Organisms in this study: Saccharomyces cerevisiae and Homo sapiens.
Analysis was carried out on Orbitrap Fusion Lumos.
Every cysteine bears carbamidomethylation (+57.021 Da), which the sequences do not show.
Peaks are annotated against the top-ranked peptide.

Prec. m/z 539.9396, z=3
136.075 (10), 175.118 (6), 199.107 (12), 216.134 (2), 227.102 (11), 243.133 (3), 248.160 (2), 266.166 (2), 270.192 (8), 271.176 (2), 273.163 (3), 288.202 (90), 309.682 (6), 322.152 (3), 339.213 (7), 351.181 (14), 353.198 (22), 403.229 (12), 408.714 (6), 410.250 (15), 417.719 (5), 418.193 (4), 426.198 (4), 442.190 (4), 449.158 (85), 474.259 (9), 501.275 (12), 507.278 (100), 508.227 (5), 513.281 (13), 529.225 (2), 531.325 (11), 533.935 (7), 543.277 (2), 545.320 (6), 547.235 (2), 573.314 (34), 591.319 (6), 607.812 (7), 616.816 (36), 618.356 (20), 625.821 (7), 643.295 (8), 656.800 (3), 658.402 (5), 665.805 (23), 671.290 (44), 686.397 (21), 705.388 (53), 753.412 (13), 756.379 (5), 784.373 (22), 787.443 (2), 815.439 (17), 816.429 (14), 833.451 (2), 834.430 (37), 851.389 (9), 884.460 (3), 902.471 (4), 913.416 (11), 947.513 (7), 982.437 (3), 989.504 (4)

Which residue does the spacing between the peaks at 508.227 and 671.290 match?
The gap is 163.063, which matches tyrosine (Y), residue mass 163.063.

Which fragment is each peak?
136.075 [imm Y], 175.118 [y1], 216.134 [int. SK], 243.133 [int. LE], 266.166 [y4^2], 270.192 [b2], 271.176 [y2-NH3], 288.202 [y2], 309.682 [y5^2], 339.213 [b3-H3PO4], 353.198 [y6^2], 403.229 [y3], 408.714 [y7-H2O^2], 410.250 [b4-H3PO4], 417.719 [y7^2], 418.193 [int. SSKD], 474.259 [y8^2], 507.278 [precursor-H3PO4^3], 508.227 [b4], 531.325 [y4], 533.935 [precursor-H2O^3], 573.314 [b5-H3PO4], 616.816 [b11-H3PO4^2], 618.356 [y5], 625.821 [y11-H3PO4^2], 643.295 [a5], 656.800 [b11-H2O^2], 665.805 [b11^2], 671.290 [b5], 686.397 [b6-H3PO4], 705.388 [y6], 756.379 [a6], 784.373 [b6], 815.439 [b7-H3PO4], 816.429 [b7-H3PO4 isotope], 834.430 [y7], 902.471 [b8-H3PO4], 913.416 [b7], 947.513 [y8], 982.437 [b8-H2O], 989.504 [b9-H3PO4]

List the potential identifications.
RLS[Phospho]AYLESSKDLR (almost certain, 99%)